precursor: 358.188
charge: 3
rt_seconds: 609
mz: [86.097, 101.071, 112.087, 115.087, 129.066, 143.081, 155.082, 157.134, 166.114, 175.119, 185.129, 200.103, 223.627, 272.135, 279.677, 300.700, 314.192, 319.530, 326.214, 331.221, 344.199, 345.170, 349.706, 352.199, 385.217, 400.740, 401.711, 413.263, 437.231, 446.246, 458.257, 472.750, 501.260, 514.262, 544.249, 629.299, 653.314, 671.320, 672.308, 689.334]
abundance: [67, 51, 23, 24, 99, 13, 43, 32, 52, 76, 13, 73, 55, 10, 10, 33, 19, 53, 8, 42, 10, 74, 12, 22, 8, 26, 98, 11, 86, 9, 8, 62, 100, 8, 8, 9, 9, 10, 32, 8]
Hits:
* AGAALGADDRR (very high)
Modifications: none; Molecular formula: C42H73N17O16; Matched intensity: 81%; Bonds covered: 8 of 10; Protein: Coenzyme Q-binding protein COQ10 START domain-containing protein (FRAAL6787, Q0RAY0); Species: Frankia alni; Observed mass: 1071.542 Da; Residues the ladder does not order: G6-D8
Peak identities: y1 +R = 175.119; y2 +R = 331.221; y2++ = 166.114; y3 +D = 446.246; y3++ = 223.627; y6 +GAD = 689.334; y6++ = 345.170; y7++ +L = 401.711; y8++ +A = 437.231; y9++ +A = 472.750; y10++ +G = 501.260; b2 +AG = 129.066; b3 +A = 200.103; y2-NH3 = 314.192; y4-NH3 = 544.249; y4-H2O++ = 272.135; y6-H2O = 671.320; y6-NH3 = 672.308; a2 = 101.071; int(AA-CO) = 115.087; int(AA) = 143.081; int(AL-CO) = 157.134; int(AL) = 185.129; immonium L/I = 86.097; immonium R-NH3 = 112.087

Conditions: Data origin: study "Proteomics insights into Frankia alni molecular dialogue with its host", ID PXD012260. Sample source (organism): Frankia alni ACN14a. Sample conditions: strain: ACN14a. The digest was prepared with trypsin. Instrument of acquisition: Q Exactive.